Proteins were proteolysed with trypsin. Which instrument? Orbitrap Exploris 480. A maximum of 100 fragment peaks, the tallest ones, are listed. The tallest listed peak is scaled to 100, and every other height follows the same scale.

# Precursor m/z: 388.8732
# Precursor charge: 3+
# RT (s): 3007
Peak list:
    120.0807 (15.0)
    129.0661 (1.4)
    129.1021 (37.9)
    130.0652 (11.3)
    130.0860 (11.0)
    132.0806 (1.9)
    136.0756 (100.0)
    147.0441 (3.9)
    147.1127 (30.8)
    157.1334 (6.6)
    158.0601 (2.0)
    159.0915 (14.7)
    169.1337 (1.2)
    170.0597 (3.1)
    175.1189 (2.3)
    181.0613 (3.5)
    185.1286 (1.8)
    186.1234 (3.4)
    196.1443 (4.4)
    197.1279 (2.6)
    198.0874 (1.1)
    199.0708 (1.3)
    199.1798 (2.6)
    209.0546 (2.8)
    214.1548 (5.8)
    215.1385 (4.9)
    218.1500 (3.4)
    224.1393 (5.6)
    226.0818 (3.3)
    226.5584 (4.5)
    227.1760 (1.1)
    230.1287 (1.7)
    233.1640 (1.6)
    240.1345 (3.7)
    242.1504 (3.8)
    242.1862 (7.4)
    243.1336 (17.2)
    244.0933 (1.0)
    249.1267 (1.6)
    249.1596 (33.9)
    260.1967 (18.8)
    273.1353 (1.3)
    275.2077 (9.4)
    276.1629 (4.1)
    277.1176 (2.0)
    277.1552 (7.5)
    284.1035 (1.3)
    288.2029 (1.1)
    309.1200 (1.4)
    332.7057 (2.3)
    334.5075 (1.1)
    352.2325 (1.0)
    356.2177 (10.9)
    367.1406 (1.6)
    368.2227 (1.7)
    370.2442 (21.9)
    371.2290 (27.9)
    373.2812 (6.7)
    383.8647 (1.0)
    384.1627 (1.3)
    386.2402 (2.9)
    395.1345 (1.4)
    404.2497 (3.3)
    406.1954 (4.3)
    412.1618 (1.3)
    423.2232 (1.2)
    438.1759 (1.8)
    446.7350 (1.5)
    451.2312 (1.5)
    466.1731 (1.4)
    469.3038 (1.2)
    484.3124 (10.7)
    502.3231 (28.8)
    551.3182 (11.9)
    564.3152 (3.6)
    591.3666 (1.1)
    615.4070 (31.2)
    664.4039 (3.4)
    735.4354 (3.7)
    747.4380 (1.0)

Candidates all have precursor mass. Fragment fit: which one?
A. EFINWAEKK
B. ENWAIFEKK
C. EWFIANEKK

Answer: B

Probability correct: 99%
Explained peaks: {"129.1021": "y1-H2O", "147.1127": "y1", "120.0807": "imm(F)", "159.0915": "imm(W)", "551.3182": "y4", "130.0860": "y1-NH3", "275.2077": "y2", "276.1629": "y4^2", "735.4354": "y6", "664.4039": "y5", "226.0818": "b2-H2O", "404.2497": "y3", "386.2402": "y3-H2O", "332.7057": "y5^2", "368.2227": "y6^2", "412.1618": "b3-H2O", "244.0933": "b2"}